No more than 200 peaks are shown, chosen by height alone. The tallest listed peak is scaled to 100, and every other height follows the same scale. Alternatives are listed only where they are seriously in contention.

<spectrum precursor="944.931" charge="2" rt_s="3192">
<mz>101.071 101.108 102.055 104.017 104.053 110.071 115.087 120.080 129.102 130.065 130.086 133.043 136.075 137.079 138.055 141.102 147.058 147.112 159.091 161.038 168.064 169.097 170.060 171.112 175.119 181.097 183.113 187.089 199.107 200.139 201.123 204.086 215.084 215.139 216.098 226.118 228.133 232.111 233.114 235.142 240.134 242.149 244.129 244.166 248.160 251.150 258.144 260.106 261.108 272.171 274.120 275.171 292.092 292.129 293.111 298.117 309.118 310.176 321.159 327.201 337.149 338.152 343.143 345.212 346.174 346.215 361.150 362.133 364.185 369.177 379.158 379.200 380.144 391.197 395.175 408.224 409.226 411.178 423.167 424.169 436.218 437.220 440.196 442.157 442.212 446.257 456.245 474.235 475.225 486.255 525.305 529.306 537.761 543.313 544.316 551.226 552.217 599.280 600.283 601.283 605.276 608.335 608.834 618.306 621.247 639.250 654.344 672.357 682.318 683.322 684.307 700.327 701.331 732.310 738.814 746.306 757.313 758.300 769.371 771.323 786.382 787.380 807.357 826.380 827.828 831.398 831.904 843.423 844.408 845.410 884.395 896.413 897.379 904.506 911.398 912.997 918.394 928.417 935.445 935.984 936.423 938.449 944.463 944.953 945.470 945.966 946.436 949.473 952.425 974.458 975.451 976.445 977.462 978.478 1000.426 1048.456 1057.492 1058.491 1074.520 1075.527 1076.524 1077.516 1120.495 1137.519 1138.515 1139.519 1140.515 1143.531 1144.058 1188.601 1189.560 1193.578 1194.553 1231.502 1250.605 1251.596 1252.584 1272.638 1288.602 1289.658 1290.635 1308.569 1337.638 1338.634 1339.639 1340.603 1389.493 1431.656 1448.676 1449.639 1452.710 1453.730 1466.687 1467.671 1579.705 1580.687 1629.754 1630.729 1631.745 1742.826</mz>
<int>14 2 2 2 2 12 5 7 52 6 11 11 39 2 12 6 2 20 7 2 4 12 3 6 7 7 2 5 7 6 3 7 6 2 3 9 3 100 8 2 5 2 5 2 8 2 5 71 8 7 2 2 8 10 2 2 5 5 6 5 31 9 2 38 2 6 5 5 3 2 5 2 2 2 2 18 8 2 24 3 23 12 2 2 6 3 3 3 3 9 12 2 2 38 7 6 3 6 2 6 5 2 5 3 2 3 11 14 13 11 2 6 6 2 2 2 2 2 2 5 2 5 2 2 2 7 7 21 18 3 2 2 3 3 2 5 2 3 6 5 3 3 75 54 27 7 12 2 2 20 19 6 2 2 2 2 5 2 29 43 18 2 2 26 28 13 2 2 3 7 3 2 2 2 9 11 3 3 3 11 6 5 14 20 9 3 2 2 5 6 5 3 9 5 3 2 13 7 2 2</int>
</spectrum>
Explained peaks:
mz,ion
147.112,y1 +K
248.160,y2 +T
345.212,y3 +P
446.257,y4 +T
543.313,y5 +P
672.357,y6 +E
843.423,y8 +GN
974.458,y9 +M
1137.519,y10 +Y
1250.605,y11 +L
1337.638,y12 +S
1466.687,y13 +Q[Deamidated]
1629.754,y14 +Y
260.106,b2 +C[Carbamidomethyl]V
423.167,b3 +Y
129.102,y1-H2O
130.086,y1-NH3
327.201,y3-H2O
525.305,y5-H2O
654.344,y6-H2O
769.371,y7-NH3
1120.495,y10-NH3
1448.676,y13-H2O
897.379,b7-H2O
133.043,a1
232.111,a2
395.175,a3
171.112,internal PT-CO
181.097,internal PT-H2O
183.113,internal SL-H2O
199.107,internal PT
201.123,internal SL
293.111,internal YQ[Deamidated]
346.174,internal SLY-H2O
362.133,internal YQ[Deamidated]S-H2O
364.185,internal SLY
380.144,internal YQ[Deamidated]S
101.108,immonium K
102.055,immonium E
104.053,immonium M
136.075,immonium Y
137.079,immonium Y 13C
233.114,a2 13C
261.108,b2 13C
346.215,y3 13C
424.169,b3 13C
544.316,y5 13C
1138.515,y10 13C
1139.519,y10 13C2
1140.515,y10 13C3
1338.634,y12 13C
1339.639,y12 13C2
Sequence: C[Carbamidomethyl]VYQ[Deamidated]SLYMGNEPTPTK (prob. 85%); C[Carbamidomethyl]VYQSLYMGN[Deamidated]EPTPTK (prob. 10%); C[Carbamidomethyl]VYQSLYMGNEPTPTK at M+1 (prob. 5%)
Modified residues: carbamidomethylation on C1 and deamidation on Q4 | Formula: C82H125N19O28S2 | Intensity explained: 43% | Cleavages seen: 13 of 15 | From protein: A-kinase anchor protein 3 (AKAP3, O75969) | Protein positions: 154-169 | Protein's organism: Homo sapiens | Residues the ladder does not order: C1-V2, G9-N10

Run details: This sample is of Homo sapiens origin. The sample: material: ejaculated spermatozoa. Proteolytic enzyme: trypsin. Fragmentation type: HCD.